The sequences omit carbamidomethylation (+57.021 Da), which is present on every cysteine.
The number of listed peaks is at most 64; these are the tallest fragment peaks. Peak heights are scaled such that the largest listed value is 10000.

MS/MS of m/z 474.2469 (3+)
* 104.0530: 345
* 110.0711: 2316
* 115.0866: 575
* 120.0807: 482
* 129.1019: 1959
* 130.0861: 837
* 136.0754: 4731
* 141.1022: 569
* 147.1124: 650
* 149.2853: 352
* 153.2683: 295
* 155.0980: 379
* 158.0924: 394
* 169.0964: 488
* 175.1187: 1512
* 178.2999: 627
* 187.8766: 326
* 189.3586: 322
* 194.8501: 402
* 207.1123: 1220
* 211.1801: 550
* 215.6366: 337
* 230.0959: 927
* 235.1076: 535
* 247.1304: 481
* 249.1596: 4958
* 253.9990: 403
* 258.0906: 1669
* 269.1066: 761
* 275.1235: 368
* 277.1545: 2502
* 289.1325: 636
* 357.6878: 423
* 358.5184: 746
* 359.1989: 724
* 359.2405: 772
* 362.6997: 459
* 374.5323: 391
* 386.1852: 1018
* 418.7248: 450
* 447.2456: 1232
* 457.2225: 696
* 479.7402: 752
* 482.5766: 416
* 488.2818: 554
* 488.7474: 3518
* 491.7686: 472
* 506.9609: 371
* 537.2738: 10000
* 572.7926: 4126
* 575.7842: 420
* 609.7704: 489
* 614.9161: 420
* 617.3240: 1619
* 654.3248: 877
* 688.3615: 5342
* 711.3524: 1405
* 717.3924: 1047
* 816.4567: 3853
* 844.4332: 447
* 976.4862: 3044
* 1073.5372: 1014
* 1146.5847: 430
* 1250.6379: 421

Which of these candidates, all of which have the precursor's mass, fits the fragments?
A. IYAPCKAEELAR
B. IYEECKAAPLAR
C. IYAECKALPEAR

A, which is IYAPCKAEELAR.

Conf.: secure, 99%
Assignments:
| m/z | ion |
|---|---|
| 136.0754 | Y immonium |
| 141.1022 | int(AP-CO) |
| 158.0924 | y1-NH3 |
| 169.0964 | int(AP) |
| 175.1187 | y1 |
| 207.1123 | int(YA-CO) |
| 230.0959 | int(PC-CO) |
| 235.1076 | int(YA) |
| 249.1596 | a2 |
| 258.0906 | int(PC) |
| 277.1545 | b2 |
| 289.1325 | int(CK) |
| 358.5184 | y9^3 |
| 359.2405 | y3 |
| 386.1852 | int(PCK) |
| 457.2225 | int(APCK) |
| 479.7402 | y8-H2O^2 |
| 488.2818 | y4 |
| 488.7474 | y8^2 |
| 537.2738 | y9^2 |
| 572.7926 | y10^2 |
| 617.3240 | y5 |
| 654.3248 | y11^2 |
| 688.3615 | y6 |
| 816.4567 | y7 |
| 976.4862 | y8 |
| 1073.5372 | y9 |